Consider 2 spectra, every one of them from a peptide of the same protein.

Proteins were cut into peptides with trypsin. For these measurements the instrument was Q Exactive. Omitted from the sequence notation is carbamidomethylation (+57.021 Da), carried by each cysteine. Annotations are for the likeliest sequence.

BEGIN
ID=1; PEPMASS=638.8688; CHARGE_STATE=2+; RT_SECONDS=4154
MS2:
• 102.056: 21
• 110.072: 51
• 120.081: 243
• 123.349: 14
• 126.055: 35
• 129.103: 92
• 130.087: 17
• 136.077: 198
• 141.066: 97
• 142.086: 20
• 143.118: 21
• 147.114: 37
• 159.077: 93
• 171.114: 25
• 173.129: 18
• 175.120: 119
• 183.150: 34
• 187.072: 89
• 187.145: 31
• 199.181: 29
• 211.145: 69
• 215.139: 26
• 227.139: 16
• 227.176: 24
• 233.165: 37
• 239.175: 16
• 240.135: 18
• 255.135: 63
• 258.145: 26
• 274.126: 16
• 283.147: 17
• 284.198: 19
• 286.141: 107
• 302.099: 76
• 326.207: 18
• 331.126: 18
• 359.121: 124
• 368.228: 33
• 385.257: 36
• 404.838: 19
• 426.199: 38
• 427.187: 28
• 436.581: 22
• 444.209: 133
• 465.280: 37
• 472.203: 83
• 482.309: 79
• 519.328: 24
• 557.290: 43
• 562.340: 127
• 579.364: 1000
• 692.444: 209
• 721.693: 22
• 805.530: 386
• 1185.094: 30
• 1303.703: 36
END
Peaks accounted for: {"y1 +R": 175.120, "y3 +PL": 385.257, "y4 +P": 482.309, "y5 +P": 579.364, "y6 +I": 692.444, "y7 +L": 805.530, "b2 +N(+0.98)A": 187.072, "b3 +D": 302.099, "b4 +G": 359.121, "b5 +I": 472.203, "y3-NH3": 368.228, "y4-NH3": 465.280, "y5-NH3": 562.340, "a2": 159.077, "a4": 331.126, "a5": 444.209, "int GI-CO": 143.118, "int GI": 171.114, "int IP-CO": 183.150, "int IL-CO": 199.181, "int IP": 211.145, "int IL": 227.176, "int GIL": 284.198, "int DGI": 286.141}
Rank 1: N(+0.98)ADGILIPPPLR (prob. 0.99)

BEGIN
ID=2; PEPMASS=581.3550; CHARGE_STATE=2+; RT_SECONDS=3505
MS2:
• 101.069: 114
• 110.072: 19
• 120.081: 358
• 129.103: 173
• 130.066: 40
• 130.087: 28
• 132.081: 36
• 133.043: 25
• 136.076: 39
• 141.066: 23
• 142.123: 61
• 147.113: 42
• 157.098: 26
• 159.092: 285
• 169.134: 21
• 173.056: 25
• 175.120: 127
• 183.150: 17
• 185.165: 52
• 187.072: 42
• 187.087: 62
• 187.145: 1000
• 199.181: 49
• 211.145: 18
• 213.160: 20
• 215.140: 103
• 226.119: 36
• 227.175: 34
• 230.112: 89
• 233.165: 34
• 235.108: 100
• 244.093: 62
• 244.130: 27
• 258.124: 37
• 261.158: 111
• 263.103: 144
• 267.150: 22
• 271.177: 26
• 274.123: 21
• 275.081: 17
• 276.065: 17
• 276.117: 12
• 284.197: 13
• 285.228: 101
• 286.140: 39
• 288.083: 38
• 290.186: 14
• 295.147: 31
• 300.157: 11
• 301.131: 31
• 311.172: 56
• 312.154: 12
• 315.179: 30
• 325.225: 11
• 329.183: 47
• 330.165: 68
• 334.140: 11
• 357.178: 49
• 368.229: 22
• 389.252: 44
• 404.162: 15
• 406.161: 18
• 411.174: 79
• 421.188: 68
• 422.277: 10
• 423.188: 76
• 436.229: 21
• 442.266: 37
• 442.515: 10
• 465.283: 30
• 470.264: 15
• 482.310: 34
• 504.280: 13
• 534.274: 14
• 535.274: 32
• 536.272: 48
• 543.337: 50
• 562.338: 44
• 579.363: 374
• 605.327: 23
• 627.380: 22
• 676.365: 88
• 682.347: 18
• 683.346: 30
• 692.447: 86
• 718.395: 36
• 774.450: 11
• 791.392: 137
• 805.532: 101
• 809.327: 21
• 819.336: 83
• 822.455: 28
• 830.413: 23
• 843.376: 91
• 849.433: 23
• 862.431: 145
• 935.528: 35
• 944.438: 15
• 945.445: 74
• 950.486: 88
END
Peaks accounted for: {"y1 +R": 175.120, "y4 +PPL": 482.310, "y5 +P": 579.363, "y5^2": 290.186, "y6 +I": 692.447, "y7 +L": 805.532, "b2 +AD": 187.072, "b3 +G": 244.093, "b4 +I": 357.178, "b5 +L": 470.264, "y2-NH3": 271.177, "y3-NH3": 368.229, "y4-NH3": 465.283, "y5-NH3": 562.338, "a4": 329.183, "a5": 442.266}
Rank 1: ADGILIPPPLR (prob. 0.99)

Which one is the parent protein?
Class II fructose-1,6-bisphosphate aldolase (fba, A0A0B7GVL6, Treponema phagedenis).

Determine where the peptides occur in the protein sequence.
NADGILIPPPLR (204-215), ADGILIPPPLR (205-215).

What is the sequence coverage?
4% (12 of 332 residues).